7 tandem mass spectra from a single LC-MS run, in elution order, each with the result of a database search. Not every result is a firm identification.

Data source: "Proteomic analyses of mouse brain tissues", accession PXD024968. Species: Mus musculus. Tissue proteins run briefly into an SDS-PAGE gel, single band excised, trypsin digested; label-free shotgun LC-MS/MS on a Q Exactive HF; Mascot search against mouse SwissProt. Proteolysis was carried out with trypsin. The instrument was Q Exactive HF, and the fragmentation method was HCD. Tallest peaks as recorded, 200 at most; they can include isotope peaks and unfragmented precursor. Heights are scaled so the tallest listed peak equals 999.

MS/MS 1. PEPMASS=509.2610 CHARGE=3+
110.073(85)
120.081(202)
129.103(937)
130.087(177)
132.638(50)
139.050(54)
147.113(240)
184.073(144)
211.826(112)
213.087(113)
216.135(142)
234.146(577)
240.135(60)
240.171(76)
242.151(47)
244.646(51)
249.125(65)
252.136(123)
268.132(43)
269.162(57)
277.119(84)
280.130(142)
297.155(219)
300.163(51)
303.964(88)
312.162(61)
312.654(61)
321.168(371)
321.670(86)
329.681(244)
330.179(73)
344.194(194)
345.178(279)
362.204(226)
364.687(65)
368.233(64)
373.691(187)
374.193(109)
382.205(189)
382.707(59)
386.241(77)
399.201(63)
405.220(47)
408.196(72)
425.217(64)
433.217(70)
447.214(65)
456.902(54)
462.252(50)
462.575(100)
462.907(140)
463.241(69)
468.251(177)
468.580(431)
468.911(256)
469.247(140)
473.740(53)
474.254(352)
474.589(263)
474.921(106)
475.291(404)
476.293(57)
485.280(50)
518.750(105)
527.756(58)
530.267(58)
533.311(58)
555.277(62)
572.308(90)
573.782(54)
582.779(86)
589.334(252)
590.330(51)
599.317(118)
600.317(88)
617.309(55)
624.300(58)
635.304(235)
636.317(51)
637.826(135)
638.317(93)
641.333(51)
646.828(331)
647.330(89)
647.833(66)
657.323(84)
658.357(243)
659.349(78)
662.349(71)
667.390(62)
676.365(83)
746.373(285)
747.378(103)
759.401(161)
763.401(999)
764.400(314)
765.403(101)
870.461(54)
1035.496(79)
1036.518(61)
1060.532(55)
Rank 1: KKEFEM[Carbamidomethyl]SNLQSK [65%] / KKEFE[Carbamidomethyl]MSNLQSK [10%]
Peak annotations (top candidate):
- 147.11: y1
- 234.15: y2
- 362.20: y3
- 475.29: y4
- 589.33: y5
- 676.37: y6
- 129.10: b2^2+
- 386.24: b3
- 533.31: b4
- 662.35: b5
- 646.83: b10^2+
- 130.09: y1-NH3
- 216.14: y2-H2O
- 344.19: y3-H2O
- 345.18: y3-NH3
- 572.31: y5-NH3
- 658.36: y6-H2O
- 329.68: y6-H2O^2+
- 240.17: b2-NH3
- 368.23: b3-H2O
- 573.78: b9-H2O^2+
- 242.15: int(LQ)
- 249.13: int(EF-CO)
- 277.12: int(EF)
- 120.08: Imm-F
- 476.29: y4 isotope
- 647.33: b10^2+ isotope
- 647.83: b10^2+ 2nd isotope

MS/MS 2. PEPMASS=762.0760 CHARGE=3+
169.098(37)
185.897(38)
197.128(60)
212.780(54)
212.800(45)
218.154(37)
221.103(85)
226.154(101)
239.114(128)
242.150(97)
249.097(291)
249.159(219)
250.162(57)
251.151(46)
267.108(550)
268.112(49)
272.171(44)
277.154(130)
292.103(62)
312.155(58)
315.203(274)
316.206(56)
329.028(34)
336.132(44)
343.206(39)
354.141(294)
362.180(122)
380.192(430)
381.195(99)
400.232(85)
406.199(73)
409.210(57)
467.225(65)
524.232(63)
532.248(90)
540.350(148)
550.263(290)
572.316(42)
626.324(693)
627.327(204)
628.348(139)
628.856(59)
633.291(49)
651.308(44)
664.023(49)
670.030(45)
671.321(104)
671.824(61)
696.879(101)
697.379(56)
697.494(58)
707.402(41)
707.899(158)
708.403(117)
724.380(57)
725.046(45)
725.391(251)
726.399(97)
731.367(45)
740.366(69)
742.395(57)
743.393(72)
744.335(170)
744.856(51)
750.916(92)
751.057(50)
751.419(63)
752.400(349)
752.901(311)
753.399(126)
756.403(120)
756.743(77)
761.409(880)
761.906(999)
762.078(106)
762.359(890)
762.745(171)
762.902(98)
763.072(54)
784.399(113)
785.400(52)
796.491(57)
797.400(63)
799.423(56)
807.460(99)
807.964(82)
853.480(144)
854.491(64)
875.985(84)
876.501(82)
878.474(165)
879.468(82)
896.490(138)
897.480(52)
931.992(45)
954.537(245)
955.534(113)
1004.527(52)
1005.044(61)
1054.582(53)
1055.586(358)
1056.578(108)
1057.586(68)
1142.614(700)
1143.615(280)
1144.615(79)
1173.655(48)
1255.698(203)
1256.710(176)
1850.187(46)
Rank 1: LYEQHLGK[Carbamidomethyl]SNNFQKPKPAK [60%] / LYEQHLGKSNNFQK[Carbamidomethyl]PKPAK [5%]
Peak annotations (top candidate):
- 218.15: y2
- 315.20: y3
- 540.35: y5
- 796.49: y7
- 750.92: y13^2+
- 807.46: y14^2+
- 875.99: y15^2+
- 1004.53: y17^2+
- 670.03: y17^3+
- 724.38: y18^3+
- 277.15: b2
- 406.20: b3
- 671.32: b5
- 784.40: b6
- 744.86: b12^2+
- 742.40: y13-NH3^2+
- 249.16: a2
- 756.40: p-NH3^3+
- 762.08: p^3+
- 1142.61: p^2+
- 250.16: a2 isotope
- 316.21: y3 isotope
- 751.42: y13^2+ isotope
- 756.74: p-NH3^3+ isotope
- 785.40: b6 isotope
- 807.96: y14^2+ isotope

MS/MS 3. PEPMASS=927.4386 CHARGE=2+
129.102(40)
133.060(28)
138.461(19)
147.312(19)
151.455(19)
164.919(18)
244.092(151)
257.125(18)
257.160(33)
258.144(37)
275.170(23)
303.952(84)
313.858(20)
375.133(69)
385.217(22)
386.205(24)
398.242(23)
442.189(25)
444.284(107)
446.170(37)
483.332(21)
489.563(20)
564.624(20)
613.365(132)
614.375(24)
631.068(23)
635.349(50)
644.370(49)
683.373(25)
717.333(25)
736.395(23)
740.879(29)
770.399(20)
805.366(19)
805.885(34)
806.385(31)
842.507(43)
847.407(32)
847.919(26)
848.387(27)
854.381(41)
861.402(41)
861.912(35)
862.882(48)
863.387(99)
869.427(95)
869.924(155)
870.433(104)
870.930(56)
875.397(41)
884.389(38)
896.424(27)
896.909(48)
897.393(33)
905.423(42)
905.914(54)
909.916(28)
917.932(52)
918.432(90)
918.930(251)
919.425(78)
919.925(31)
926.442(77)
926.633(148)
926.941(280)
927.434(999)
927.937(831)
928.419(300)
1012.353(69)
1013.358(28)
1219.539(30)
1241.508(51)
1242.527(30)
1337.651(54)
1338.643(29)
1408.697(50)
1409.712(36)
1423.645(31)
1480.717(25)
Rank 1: DQMAATEQDKTPLQQK plus a sodium ion in place of a proton (+21.982 Da), site not determined [90%]
Protein's organism: Mus musculus
Peak annotations:
- 275.17: y2
- 613.37: y5
- 842.51: y7
- 1337.65: y11
- 1408.70: y12
- 805.89: y14^2+
- 869.92: y15^2+
- 244.09: b2
- 375.13: b3
- 446.17: b4
- 1012.35: b9
- 1241.51: b11
- 854.38: b15^2+
- 129.10: y1-H2O
- 257.16: y2-H2O
- 258.14: y2-NH3
- 385.22: y3-H2O
- 386.21: y3-NH3
- 861.40: y15-NH3^2+
- 918.43: p-H2O^2+
- 918.93: p-NH3^2+
- 927.43: p^2+
- 257.13: int(QQ)
- 806.39: y14^2+ isotope
- 870.43: y15^2+ isotope
- 870.93: y15^2+ 2nd isotope
- 919.43: p-NH3^2+ isotope
- 919.93: p-NH3^2+ 2nd isotope
- 927.94: p^2+ isotope
- 1013.36: b9 isotope
- 1409.71: y12 isotope

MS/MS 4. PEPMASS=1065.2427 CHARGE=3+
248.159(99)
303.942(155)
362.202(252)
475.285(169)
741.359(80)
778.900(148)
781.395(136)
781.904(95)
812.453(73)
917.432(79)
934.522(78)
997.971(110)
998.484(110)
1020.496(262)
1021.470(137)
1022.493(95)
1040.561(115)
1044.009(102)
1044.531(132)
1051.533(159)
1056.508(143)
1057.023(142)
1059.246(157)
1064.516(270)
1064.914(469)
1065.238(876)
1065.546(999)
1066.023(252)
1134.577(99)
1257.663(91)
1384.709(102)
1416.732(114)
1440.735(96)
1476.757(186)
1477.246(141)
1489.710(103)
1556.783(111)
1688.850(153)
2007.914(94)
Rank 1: KIAEQELLDASERVQLLHTQNTSLINTK picked at isotope +1 [40%] / KIAEQELLDASERVQLLHTQN[Deamidated]TSLINTK [5%]
Peak annotations (top candidate):
- 248.16: y2
- 362.20: y3
- 475.29: y4
- 1440.74: y25^2+
- 812.45: b7
- 1040.56: b9
- 1059.25: p-NH3^3+
- 1064.91: p^3+

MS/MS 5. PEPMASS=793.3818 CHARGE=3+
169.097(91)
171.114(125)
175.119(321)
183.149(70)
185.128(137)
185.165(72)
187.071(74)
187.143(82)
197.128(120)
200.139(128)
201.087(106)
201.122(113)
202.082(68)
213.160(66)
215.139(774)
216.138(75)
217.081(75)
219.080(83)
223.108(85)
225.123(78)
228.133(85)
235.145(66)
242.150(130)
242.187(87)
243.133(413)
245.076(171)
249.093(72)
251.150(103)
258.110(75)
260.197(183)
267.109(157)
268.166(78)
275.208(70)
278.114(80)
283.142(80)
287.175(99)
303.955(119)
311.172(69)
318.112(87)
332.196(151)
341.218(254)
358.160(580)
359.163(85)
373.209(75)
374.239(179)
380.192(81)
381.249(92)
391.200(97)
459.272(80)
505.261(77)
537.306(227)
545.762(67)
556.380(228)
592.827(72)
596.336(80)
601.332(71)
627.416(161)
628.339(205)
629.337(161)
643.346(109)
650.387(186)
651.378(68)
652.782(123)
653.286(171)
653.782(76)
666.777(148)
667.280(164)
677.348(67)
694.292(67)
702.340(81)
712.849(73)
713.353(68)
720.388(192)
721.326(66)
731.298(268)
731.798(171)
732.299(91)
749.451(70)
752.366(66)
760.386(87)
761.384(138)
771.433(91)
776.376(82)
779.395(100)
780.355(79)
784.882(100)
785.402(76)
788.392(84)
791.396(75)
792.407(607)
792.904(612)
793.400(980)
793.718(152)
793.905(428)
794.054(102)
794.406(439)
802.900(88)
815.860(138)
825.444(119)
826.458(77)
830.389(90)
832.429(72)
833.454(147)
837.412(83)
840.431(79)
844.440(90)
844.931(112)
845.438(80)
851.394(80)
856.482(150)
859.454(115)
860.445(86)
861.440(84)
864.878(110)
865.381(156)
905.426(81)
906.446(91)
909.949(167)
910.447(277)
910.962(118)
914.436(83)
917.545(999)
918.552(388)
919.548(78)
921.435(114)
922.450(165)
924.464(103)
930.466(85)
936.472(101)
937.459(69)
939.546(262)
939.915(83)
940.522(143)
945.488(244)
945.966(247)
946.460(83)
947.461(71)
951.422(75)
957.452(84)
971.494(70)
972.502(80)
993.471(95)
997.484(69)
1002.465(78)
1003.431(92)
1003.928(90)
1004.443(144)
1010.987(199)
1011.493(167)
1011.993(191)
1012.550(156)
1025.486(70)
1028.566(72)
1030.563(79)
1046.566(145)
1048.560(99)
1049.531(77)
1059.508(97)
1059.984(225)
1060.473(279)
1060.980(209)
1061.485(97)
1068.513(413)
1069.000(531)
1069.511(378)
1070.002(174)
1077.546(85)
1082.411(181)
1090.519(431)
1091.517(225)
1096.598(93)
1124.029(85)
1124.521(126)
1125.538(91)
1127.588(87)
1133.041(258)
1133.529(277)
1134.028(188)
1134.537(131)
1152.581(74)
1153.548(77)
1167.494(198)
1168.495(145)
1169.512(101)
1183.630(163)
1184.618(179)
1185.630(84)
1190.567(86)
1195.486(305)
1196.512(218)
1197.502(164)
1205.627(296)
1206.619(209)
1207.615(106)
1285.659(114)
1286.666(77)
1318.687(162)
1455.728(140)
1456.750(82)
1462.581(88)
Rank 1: none found

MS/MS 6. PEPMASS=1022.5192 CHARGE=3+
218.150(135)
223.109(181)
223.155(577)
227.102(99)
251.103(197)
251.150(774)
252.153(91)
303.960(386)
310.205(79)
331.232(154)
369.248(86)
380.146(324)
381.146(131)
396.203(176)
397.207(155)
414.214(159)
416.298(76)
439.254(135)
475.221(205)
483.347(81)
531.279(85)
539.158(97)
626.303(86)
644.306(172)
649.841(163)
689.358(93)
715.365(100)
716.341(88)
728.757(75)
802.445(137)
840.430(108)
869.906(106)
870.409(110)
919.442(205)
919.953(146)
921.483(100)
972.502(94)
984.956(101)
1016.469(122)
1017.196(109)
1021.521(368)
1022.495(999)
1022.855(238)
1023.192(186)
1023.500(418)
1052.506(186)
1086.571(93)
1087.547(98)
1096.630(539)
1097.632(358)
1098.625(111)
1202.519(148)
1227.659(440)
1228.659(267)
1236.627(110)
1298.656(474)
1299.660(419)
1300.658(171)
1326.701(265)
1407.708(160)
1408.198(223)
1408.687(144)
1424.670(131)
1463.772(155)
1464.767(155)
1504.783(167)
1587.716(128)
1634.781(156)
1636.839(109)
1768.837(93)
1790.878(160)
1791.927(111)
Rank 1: HLYTEAWDADKASIHVMPDTPEILLAK picked at isotope +1 [90%]
Explained intensity: 38%
Protein's organism: Mus musculus
Peak annotations:
- 218.15: y2
- 331.23: y3
- 1096.63: y10
- 1227.66: y11
- 1463.77: y13
- 1407.71: y25^2+
- 251.15: b2
- 414.21: b3
- 644.31: b5
- 1202.52: b10
- 869.91: b15^2+
- 919.44: b16^2+
- 984.96: b17^2+
- 396.20: b3-H2O
- 626.30: b5-H2O
- 223.16: a2
- 227.10: int(PE)
- 252.15: b2 isotope
- 870.41: b15^2+ isotope
- 1097.63: y10 isotope
- 1228.66: y11 isotope
- 1408.20: y25^2+ isotope
- 1464.77: y13 isotope

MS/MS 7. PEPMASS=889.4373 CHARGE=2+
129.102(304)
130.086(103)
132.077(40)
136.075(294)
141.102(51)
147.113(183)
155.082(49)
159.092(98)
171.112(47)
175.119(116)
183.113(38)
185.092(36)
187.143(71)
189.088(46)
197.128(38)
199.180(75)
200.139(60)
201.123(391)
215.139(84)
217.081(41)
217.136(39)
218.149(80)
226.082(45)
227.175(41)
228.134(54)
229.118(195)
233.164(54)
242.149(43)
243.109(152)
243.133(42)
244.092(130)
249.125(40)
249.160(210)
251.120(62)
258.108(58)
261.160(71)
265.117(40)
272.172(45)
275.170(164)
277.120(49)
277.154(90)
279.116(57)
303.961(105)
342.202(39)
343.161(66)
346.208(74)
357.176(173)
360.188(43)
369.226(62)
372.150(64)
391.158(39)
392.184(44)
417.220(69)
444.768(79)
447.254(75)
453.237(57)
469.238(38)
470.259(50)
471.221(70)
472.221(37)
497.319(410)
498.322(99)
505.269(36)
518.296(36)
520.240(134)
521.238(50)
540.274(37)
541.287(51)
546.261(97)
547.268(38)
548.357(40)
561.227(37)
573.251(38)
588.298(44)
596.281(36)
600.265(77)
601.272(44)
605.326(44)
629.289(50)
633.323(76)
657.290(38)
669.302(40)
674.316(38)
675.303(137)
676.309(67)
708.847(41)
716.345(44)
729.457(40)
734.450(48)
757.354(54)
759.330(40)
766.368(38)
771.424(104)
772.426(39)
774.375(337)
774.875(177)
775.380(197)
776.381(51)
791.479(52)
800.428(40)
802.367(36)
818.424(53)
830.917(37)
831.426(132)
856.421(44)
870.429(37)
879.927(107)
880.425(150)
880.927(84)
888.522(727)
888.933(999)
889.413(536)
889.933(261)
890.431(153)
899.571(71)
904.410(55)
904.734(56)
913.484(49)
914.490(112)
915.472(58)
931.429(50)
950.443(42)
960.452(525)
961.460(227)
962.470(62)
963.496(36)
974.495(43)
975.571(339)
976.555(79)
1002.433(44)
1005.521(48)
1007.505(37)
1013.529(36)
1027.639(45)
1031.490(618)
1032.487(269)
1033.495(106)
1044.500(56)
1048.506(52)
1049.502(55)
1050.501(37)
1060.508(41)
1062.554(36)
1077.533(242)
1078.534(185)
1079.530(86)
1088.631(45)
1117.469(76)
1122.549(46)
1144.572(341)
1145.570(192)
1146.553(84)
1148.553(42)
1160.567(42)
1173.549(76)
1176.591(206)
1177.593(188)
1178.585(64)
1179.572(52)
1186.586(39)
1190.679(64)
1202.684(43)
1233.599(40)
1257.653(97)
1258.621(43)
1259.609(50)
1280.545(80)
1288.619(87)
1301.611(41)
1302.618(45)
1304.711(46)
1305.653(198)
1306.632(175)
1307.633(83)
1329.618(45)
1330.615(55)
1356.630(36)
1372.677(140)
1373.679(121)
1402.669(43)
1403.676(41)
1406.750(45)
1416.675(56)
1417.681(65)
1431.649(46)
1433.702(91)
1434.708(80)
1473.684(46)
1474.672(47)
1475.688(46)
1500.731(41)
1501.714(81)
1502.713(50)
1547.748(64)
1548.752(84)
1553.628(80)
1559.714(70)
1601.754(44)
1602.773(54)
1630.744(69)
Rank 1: no reliable match